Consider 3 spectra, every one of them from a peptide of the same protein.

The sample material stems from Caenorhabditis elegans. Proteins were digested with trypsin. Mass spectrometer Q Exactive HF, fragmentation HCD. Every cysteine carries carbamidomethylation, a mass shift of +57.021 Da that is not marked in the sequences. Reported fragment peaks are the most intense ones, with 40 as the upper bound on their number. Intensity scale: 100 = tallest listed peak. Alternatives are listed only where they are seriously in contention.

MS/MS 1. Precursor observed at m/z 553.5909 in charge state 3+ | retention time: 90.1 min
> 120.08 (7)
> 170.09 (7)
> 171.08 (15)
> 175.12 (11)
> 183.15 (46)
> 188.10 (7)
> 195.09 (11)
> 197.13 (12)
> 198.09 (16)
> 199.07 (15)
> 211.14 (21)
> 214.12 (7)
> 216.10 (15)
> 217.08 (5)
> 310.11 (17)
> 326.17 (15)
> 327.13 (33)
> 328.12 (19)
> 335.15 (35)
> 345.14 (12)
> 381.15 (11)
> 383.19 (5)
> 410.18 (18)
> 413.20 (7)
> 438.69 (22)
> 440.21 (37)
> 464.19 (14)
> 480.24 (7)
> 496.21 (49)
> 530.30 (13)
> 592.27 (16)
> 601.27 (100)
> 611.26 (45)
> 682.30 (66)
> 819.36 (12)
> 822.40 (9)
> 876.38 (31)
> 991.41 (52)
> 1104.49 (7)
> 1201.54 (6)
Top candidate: QSEIPLN(deam)GHAFECR
Estimated probability: 0.99
Ion assignments: 175.12 = y1 | 335.15 = y2 | 464.19 = y3 | 611.26 = y4 | 682.30 = y5 | 819.36 = y6 | 410.18 = y6++ | 876.38 = y7 | 438.69 = y7++ | 991.41 = y8 | 496.21 = y8++ | 1104.49 = y9 | 1201.54 = y10 | 601.27 = y10++ | 216.10 = b2 | 345.14 = b3 | 592.27 = y10-H2O++ | 198.09 = b2-H2O | 199.07 = b2-NH3 | 327.13 = b3-H2O | 328.12 = b3-NH3 | 440.21 = b4-H2O | 822.40 = b8-H2O | 480.24 = b9-H2O++ | 188.10 = a2 | 183.15 = internal IP-CO | 195.09 = internal GH | 211.14 = internal IP | 217.08 = internal SE | 326.17 = internal PLN(deam) | 381.15 = internal N(deam)GHA | 383.19 = internal PLN(deam)G | 120.08 = imm. F

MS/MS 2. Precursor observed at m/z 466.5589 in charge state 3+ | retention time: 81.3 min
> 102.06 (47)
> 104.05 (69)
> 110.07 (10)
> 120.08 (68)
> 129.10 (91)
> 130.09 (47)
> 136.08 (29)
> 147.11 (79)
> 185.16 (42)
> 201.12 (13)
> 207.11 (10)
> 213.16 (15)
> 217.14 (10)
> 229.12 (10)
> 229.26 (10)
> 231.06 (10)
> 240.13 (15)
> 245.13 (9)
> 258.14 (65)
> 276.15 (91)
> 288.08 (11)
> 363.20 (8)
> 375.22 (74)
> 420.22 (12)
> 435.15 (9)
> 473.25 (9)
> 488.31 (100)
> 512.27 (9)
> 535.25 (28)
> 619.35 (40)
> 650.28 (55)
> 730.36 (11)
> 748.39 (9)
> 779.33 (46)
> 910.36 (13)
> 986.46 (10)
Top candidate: KSFGN(deam)DEMLVEK
Estimated probability: 0.98
Ion assignments: 147.11 = y1 | 276.15 = y2 | 375.22 = y3 | 488.31 = y4 | 619.35 = y5 | 748.39 = y6 | 363.20 = b3 | 420.22 = b4 | 535.25 = b5 | 650.28 = b6 | 779.33 = b7 | 910.36 = b8 | 129.10 = y1-H2O | 130.09 = y1-NH3 | 258.14 = y2-H2O | 185.16 = internal LV-CO | 201.12 = internal VE-CO | 213.16 = internal LV | 217.14 = internal ML-CO | 229.12 = internal VE | 231.06 = internal N(deam)D | 245.13 = internal ML | 288.08 = internal GN(deam)D | 435.15 = internal FGN(deam)D | 473.25 = internal EMLV | 102.06 = imm. E | 104.05 = imm. M | 120.08 = imm. F

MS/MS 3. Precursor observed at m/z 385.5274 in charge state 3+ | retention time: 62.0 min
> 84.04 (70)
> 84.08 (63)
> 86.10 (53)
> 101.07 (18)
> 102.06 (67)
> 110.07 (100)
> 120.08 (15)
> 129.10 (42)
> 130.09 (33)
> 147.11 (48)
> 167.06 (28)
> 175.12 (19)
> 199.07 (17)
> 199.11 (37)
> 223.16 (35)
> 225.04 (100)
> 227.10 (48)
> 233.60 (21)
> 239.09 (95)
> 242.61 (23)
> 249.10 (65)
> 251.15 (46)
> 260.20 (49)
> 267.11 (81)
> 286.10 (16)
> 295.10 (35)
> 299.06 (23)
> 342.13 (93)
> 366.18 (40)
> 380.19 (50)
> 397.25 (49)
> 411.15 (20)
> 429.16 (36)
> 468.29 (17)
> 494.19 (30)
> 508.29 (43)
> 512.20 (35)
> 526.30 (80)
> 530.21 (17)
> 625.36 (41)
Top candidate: PEDSTVEHIK
Estimated probability: 0.99
Ion assignments: 147.11 = y1 | 260.20 = y2 | 397.25 = y3 | 526.30 = y4 | 625.36 = y5 | 227.10 = b2 | 342.13 = b3 | 429.16 = b4 | 530.21 = b5 | 129.10 = y1-H2O | 130.09 = y1-NH3 | 508.29 = y4-H2O | 411.15 = b4-H2O | 512.20 = b5-H2O | 199.11 = a2 | 223.16 = internal HI-CO | 249.10 = internal EH-H2O | 251.15 = internal HI | 267.11 = internal EH | 366.18 = internal VEH | 380.19 = internal EHI | 84.04 = imm. E-H2O | 84.08 = imm. K-NH3 | 86.10 = imm. L/I | 102.06 = imm. E | 110.07 = imm. H

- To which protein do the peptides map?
  Methylcrotonoyl-CoA carboxylase subunit alpha, mitochondrial (mccc-1, O45430).

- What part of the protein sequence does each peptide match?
  KSFGNDEMLVEK (207-218), QSEIPLNGHAFECR (342-355), PEDSTVEHIK (645-654).

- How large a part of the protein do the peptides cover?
  36 out of 671 residues (5%).